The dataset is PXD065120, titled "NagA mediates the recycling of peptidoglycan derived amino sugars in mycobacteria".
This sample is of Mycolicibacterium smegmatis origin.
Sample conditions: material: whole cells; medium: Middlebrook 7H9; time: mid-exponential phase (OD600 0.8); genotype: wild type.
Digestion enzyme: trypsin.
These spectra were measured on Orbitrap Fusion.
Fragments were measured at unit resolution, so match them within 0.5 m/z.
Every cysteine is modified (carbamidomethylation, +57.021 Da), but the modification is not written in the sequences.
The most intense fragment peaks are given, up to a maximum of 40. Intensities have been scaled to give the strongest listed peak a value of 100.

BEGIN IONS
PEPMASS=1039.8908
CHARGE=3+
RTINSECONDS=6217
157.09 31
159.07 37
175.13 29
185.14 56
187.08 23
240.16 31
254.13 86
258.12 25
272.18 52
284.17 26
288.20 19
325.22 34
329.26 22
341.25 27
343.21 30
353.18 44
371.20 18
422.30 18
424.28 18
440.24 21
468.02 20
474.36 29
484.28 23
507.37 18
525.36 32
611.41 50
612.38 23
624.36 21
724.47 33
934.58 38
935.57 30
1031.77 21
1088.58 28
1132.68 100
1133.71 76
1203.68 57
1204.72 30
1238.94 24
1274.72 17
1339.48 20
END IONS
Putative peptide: LASVATVATEIGVVDDGTGSAAPTPIIHWLR
Match probability: 99%
Formula: C139H225N37O44
Mass error: -0.0 ppm
Bond coverage: 15 of 30
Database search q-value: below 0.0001
Residues whose order the peaks leave open: L1-A2, A5-V7, A8-E10, G12-S20, P23-T24, P25-I26
Labelled peaks: y1 = 175.13, y2 = 288.20, y3 = 474.36, y4 = 611.41, y5 = 724.47, y7 = 934.58, y7++ = 468.02, y9 = 1132.68, y10 = 1203.68, y11 = 1274.72, y20++ = 1031.77, y21++ = 1088.58, y24++ = 1238.94, b2 = 185.14, b3 = 272.18, b4 = 371.20, b3-H2O = 254.13, b4-H2O = 353.18, b5-H2O = 424.28, b6-H2O = 525.36, b7-H2O = 624.36, a4 = 343.21, y1-H2O or a2 = 157.09, imm(W) = 159.07, y4 isotope = 612.38, y9 isotope = 1133.71, y10 isotope = 1204.72